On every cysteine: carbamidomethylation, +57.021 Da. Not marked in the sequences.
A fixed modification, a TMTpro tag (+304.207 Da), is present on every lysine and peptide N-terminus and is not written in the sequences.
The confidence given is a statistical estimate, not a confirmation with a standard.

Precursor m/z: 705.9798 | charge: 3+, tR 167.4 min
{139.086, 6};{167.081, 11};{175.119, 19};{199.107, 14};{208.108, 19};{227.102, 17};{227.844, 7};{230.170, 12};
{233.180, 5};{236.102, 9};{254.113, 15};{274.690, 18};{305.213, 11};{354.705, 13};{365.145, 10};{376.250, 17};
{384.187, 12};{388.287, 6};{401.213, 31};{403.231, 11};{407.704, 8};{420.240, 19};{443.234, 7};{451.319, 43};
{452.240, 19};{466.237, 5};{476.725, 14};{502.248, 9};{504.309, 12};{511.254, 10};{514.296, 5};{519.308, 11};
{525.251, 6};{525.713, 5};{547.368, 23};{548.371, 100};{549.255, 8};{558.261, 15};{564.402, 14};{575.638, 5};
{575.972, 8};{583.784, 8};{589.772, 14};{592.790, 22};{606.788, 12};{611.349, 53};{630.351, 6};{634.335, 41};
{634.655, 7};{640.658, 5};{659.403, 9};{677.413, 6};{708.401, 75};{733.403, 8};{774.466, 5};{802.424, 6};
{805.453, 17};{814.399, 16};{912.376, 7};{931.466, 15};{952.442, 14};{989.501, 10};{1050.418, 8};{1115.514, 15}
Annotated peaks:
| m/z | ion |
|---|---|
| 175.119 | y1 |
| 401.213 | y3 |
| 514.296 | y4 |
| 611.349 | y5 |
| 708.401 | y6 |
| 354.705 | y6++ |
| 805.453 | y7 |
| 403.231 | y7++ |
| 420.240 | b1 |
| 519.308 | b2 |
| 634.335 | b3 |
| 733.403 | b4 |
| 384.187 | y3-NH3 |
| 989.501 | y9-H3PO4 |
| 802.424 | b5-H3PO4 |
| 931.466 | b6-H3PO4 |
| 305.213 | tag ion |
Top candidate: DVDVS[Phospho]EDS[Phospho]PPPLPER
Probability correct: 99%
PTMs: phosphorylation on S5 and phosphorylation on S8
Monoisotopic mass: 2114.9135 Da
Share of listed intensity explained: 36%
Backbone bonds with an ion: 10 of 14
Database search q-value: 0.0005
From protein: Tyrosine-protein phosphatase non-receptor type 12 (PTPN12, Q05209)
Residues: 666-680
Observed mass: 2114.918 Da
Order not shown by the fragments: S5-S8, P13-E14

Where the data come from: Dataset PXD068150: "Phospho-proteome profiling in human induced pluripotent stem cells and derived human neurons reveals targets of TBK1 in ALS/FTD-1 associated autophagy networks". Organism(s): Homo sapiens. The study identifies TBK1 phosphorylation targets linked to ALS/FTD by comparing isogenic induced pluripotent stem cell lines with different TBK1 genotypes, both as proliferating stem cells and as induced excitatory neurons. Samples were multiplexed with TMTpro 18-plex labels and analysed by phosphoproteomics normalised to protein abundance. Sample conditions: method: TMTpro 18-plex, Orbitrap HCD MS2. The sample was digested using trypsin. Dissociation method: HCD.